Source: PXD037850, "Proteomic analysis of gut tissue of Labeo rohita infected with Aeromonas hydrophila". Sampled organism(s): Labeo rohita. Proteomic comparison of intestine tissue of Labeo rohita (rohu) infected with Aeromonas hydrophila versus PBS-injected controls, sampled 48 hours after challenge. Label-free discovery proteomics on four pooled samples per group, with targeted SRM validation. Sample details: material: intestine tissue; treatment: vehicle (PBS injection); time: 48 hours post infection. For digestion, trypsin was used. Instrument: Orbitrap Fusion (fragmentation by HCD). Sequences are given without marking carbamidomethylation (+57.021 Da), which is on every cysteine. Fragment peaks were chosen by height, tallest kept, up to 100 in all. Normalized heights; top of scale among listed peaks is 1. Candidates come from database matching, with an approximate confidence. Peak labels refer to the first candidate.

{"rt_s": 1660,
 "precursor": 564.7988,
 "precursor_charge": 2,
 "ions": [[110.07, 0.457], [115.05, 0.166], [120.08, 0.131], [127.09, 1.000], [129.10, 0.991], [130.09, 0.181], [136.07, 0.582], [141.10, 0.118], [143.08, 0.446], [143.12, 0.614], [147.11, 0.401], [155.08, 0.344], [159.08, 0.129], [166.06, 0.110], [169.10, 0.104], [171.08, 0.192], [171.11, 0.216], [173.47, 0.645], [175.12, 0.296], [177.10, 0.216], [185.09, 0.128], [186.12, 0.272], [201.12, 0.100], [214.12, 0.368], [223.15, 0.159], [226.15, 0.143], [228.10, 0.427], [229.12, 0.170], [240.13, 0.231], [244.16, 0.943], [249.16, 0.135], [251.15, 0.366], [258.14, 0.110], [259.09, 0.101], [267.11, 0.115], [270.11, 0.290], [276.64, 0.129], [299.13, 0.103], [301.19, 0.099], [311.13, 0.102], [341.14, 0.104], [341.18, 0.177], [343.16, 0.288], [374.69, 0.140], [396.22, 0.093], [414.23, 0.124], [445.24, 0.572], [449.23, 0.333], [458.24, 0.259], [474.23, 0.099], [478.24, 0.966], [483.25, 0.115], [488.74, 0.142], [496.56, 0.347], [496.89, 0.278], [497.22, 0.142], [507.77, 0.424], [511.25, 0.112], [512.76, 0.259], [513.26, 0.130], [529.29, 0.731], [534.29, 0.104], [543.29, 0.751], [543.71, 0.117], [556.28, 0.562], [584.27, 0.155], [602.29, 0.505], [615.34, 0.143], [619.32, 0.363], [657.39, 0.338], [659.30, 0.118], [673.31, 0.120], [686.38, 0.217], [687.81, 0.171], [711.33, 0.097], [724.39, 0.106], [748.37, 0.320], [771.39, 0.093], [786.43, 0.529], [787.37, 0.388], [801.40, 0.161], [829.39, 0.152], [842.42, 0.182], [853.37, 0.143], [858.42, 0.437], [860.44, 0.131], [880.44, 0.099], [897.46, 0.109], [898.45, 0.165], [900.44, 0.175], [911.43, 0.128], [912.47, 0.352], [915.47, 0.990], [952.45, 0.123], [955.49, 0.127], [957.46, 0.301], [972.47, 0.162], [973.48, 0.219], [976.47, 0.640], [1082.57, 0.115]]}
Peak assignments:
115.05  b1+
129.10  y1-H2O+
130.09  y1-NH3+
147.11  y1+
186.12  a2+
214.12  b2+
226.15  y2-H2O+
244.16  y2+
343.16  b3+
414.23  y4-H2O+
449.23  y8-H2O++
458.24  y8++
507.77  y9++
529.29  y5+
556.28  prec-NH3++
657.39  y6+
786.43  y7+
897.46  y8-H2O+
898.45  y8-NH3+
915.47  y8+
Shortlist: {"(carb)-AVEEKPSTPK": "90%"}
Modified residues: carbamylation on the N-terminus; Molecular formula: C48H81N13O18; Error: +0.7 ppm; Matched intensity: 30%; Neutral mass: 1127.583 Da